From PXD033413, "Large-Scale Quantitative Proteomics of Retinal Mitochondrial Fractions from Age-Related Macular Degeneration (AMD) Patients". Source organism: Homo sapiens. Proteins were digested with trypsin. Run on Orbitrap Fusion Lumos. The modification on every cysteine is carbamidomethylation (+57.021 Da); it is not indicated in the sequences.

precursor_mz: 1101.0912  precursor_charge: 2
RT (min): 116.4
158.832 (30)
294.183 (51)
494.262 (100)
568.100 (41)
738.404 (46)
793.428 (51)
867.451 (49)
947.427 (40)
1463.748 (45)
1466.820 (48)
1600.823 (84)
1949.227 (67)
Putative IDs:
1) LSSSIIHEIDSILGNKPYSK: good
Calculated monoisotopic mass: 2200.1739 Da
Intensity explained: 58%
Cleavages seen: 5 of 19
Residues whose order the peaks leave open: L1-I6, I9-L13, G14-K16, P17-K20
Identified fragments: 494.262 y4; 793.428 y7; 1463.748 y13; 1600.823 y14; 738.404 b7; 867.451 b8